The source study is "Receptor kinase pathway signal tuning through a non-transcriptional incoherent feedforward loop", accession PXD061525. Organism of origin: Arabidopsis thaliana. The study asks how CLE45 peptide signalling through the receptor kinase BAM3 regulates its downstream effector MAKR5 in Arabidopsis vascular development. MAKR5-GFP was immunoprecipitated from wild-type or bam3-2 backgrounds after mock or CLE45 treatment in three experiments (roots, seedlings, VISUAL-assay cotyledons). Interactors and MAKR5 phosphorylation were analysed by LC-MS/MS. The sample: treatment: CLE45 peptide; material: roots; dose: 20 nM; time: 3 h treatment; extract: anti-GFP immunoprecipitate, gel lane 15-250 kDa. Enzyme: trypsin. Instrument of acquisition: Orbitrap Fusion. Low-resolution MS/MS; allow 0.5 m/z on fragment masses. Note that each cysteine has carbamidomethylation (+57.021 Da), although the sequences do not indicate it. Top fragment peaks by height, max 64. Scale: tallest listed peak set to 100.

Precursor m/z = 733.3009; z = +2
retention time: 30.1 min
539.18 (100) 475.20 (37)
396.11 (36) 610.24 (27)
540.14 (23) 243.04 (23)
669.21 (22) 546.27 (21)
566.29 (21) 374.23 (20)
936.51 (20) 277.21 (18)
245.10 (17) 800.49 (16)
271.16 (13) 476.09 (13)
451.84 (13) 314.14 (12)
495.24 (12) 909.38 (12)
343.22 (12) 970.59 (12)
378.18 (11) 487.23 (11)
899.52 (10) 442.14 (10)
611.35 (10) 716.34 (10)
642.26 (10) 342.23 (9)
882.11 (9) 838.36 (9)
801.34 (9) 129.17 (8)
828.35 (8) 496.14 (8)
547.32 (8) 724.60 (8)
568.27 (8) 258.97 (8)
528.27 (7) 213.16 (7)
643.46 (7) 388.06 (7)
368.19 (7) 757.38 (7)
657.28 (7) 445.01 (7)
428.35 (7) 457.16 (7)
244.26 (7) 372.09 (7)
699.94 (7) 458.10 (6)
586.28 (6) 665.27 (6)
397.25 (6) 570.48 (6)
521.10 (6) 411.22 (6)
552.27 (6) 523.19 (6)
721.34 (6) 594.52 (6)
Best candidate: GGGVAGDQDVAPM(+15.99)EM(+15.99)
Est. probability: 99%
Modified residues: oxidation on M13 and oxidation on M15
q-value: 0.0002
Observed mass: 1464.587 Da
Fragment assignments:
  442.14 y3
  539.18 y4
  610.24 y5
  271.16 b4
  342.23 b5
  642.26 b8
  757.38 b9
  521.10 y4-H2O
  838.36 b10-H2O
  909.38 b11-H2O
  243.04 a4
  314.14 a5
  540.14 y4 isotope
  611.35 y5 isotope